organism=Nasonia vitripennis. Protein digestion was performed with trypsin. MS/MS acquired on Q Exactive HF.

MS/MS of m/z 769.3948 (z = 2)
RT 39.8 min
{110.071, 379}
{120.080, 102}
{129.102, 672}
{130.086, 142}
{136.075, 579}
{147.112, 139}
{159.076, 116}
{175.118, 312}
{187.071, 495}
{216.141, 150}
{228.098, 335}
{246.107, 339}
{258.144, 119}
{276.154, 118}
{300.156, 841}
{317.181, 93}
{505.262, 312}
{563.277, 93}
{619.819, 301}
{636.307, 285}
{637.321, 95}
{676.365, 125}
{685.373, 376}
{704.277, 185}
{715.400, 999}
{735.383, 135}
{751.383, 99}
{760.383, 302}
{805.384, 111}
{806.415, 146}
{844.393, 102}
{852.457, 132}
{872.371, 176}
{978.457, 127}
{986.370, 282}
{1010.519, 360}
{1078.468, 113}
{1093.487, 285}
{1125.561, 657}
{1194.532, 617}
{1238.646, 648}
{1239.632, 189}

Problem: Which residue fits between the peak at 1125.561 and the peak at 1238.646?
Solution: The peaks are 113.085 apart, matching leucine or isoleucine (L/I) with residue mass 113.084.

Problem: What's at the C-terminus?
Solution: It is lysine (K).

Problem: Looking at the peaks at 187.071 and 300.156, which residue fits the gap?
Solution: For a gap of 113.085, the match is leucine or isoleucine (L/I), with residue mass 113.084.

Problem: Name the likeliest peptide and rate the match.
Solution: DAILDGTHPITQEK (prob. 0.99)

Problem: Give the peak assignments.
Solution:
y1 147.112
y2 276.154
y4 505.262
y6 715.400
y7 852.457
y9 1010.519
y10 1125.561
y10^2 563.277
y11 1238.646
y11^2 619.819
y12^2 676.365
b2 187.071
b3 300.156
y1-H2O 129.102
y1-NH3 130.086
y2-H2O 258.144
b8-H2O 805.384
a2 159.076
p-H2O^2 760.383
imm. H 110.071

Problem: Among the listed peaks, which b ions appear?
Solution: b2 and b3.

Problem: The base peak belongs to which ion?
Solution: The annotation at m/z 715.400 is y6, which stands for the last 6 residues (PITQEK), charge 1+.